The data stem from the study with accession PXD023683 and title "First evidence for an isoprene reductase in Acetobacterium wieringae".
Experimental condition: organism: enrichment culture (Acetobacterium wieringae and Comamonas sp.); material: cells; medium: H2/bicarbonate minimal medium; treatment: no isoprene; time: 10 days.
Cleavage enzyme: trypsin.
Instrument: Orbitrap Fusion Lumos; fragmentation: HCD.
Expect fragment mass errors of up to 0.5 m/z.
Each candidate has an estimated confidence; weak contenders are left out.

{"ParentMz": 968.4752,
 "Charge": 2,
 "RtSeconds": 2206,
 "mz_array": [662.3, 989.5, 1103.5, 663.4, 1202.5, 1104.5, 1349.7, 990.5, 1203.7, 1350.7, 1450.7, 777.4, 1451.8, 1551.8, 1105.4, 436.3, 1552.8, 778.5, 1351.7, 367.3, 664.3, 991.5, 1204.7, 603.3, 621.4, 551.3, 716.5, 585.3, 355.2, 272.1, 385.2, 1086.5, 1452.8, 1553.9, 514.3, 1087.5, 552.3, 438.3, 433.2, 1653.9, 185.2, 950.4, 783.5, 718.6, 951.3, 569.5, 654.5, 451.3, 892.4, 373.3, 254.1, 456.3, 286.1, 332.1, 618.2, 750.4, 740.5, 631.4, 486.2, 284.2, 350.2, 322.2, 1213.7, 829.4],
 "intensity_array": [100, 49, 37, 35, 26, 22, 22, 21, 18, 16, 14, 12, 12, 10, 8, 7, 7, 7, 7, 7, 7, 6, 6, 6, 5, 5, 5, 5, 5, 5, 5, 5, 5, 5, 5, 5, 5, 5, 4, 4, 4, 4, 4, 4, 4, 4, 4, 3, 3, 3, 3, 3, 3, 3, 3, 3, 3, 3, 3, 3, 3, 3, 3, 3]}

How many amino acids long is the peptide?
17 amino acid residues.

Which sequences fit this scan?
LGITTTFVNPDDPENFR (99%)

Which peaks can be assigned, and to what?
322.2: y2; 436.3: y3; 662.3: y5; 777.4: y6; 892.4: y7; 989.5: y8; 1103.5: y9; 1202.5: y10; 1349.7: y11; 1450.7: y12; 1551.8: y13; 284.2: b3; 385.2: b4; 1086.5: y9-NH3; 367.3: b4-H2O; 569.5: b6-H2O; 716.5: b7-H2O; 663.4: y5 13C; 778.5: y6 13C; 990.5: y8 13C; 1104.5: y9 13C; 1203.7: y10 13C; 1350.7: y11 13C; 1451.8: y12 13C; 1552.8: y13 13C

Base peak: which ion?
You are looking at y5 at m/z 662.3, which corresponds to the last 5 residues (PENFR), charge 1+.

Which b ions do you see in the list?
b3 and b4.

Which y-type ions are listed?
y2, y3, y5, y6, y7, y8, y9, y10, y11, y12 and y13.